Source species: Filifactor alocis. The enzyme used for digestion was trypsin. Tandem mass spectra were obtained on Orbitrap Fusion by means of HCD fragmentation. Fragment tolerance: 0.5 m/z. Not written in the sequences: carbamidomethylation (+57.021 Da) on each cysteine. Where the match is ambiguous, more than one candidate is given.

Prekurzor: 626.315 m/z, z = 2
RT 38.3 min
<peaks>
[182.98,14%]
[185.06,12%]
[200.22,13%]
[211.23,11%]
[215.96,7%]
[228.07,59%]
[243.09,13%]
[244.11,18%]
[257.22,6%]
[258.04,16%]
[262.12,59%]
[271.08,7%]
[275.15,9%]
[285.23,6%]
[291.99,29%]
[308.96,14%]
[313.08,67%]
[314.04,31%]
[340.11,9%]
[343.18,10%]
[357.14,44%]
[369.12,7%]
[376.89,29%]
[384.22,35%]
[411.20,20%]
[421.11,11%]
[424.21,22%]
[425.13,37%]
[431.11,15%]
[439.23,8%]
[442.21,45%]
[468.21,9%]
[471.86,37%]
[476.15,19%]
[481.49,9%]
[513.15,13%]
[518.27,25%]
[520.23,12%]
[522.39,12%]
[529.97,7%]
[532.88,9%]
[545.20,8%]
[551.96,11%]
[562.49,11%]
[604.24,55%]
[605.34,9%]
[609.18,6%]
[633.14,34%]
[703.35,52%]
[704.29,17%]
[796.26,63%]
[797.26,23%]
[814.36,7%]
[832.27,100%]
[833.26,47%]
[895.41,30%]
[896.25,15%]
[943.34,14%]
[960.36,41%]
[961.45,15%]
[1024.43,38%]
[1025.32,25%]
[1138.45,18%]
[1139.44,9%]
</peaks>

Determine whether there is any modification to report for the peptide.
Negative.

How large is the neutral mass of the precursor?
Result 1250.615 Da; calc: (m/z − 1.00728) × 2.

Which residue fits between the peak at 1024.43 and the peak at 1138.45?
Gap: 114.02 | Match: asparagine (N) | Residue mass: 114.04

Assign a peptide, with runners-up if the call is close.
INEVYDSGVQK - 0.99

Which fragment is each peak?
y2 at 275.15, y4 at 431.11, y5 at 518.27, y6 at 633.14, y7 at 796.26, y8 at 895.41, y9 at 1024.43, y10 at 1138.45, b2 at 228.07, b3 at 357.14, y2-H2O at 257.22, y2-NH3 at 258.04, b3-NH3 at 340.11, b4-NH3 at 439.23, b9-NH3 at 960.36, a2 at 200.22, y7 13C at 797.26, y8 13C at 896.25, b9-NH3 13C at 961.45, y9 13C at 1025.32, y10 13C at 1139.44

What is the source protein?
Phosphodiester glycosidase domain-containing protein (HMPREF0389_01367, D6GTC9), residues 47 to 57.

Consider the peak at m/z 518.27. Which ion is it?
You are looking at y5 at m/z 518.27, which corresponds to the last 5 residues (SGVQK), charge 1+.